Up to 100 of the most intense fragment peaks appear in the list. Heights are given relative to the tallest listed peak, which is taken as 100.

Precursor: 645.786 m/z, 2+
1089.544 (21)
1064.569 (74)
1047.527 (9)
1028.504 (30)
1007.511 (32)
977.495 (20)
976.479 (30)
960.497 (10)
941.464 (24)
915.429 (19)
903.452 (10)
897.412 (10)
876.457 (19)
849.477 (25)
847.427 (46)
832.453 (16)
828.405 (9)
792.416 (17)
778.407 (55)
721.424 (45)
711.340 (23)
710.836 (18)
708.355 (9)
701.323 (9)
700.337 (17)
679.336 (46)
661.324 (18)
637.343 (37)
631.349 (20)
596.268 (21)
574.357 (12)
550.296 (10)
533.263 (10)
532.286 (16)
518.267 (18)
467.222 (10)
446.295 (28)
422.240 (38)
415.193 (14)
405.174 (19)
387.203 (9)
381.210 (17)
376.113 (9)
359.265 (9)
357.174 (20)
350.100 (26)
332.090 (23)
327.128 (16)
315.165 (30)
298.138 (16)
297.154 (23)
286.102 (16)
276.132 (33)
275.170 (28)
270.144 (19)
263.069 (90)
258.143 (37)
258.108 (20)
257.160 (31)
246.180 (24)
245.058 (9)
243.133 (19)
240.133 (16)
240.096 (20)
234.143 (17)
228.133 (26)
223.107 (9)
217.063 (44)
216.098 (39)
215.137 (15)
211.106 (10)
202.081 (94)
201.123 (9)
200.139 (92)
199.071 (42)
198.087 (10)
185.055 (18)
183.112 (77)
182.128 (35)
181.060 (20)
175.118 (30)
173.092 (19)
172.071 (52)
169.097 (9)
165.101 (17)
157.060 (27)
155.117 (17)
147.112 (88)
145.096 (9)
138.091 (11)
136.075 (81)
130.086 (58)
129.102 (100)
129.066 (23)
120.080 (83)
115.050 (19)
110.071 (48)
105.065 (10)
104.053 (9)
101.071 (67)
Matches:
- M[Oxidation]DSYVEQFQK (99%)
Elemental formula: C56H83N13O20S
Matched intensity: 38%
Backbone bonds with an ion: 8 of 9
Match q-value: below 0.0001
Residues whose order the peaks leave open: M1-D2
What each peak is: 129.102 (y1-18) | 263.069 (b2) | 147.112 (y1) | 120.080 (immonium F) | 136.075 (immonium Y) | 101.071 (immonium Q) | 130.086 (y1-17) | 778.407 (y6) | 679.336 (y5) | 199.071 (b2-64) | 422.240 (y3) | 258.143 (y2-17) | 257.160 (y2-18) | 1028.504 (y8) | 275.170 (y2) | 350.100 (b3) | 941.464 (y7) | 332.090 (b3-18) | 357.174 (internal VEQ) | 405.174 (internal EQF) | 661.324 (y5-18) | 286.102 (b3-64) | 532.286 (y4-18) | 550.296 (y4) | 104.053 (immonium M) | 245.058 (b2-18)

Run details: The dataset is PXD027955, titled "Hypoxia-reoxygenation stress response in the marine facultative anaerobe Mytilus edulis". The specimen is from Mytilus edulis. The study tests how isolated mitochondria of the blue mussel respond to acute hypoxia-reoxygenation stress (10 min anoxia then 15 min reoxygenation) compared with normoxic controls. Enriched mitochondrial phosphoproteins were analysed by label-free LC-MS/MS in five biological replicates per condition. The sample: material: digestive gland mitochondria; extract: phosphoprotein enrichment; treatment: normoxic control. The proteins had been digested by trypsin. Instrument used: Q Exactive.